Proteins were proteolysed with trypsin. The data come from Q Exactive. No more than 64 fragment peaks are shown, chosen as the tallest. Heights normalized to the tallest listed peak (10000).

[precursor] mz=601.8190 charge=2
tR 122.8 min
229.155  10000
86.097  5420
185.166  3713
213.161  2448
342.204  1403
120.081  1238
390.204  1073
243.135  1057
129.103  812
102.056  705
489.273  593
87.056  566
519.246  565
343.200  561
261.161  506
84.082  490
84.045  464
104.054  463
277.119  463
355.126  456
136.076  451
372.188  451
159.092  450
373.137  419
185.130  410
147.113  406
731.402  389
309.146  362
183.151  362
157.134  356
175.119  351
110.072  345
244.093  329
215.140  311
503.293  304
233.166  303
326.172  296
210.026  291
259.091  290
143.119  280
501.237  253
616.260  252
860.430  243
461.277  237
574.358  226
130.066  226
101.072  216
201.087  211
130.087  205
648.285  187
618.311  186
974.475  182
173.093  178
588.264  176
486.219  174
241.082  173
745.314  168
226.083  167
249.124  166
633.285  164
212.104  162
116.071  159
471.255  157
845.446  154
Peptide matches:
- VLEFLEENPL (prob. 99%)
PTMs: none | Monoisotopic mass: 1201.6231 Da | Explained intensity: 77% | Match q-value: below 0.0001
Ions assigned:
y2	229.155
y3	343.200
b2	213.161
b3	342.204
b4	489.273
b6	731.402
b8	974.475
y3-NH3	326.172
a2	185.166
a4	461.277
int NP	212.104
int LE-CO	215.140
int EN-H2O	226.083
int FL-CO	233.166
int LE	243.135
int EN	244.093
int EF-CO	249.124
int FL	261.161
int EF	277.119
int EEN-H2O	355.126
int EEN	373.137
int LEF	390.204
int LEEN	486.219
int EFLE	519.246
imm. E-H2O	84.045
imm. L/I	86.097
imm. N	87.056
imm. E	102.056
imm. F	120.081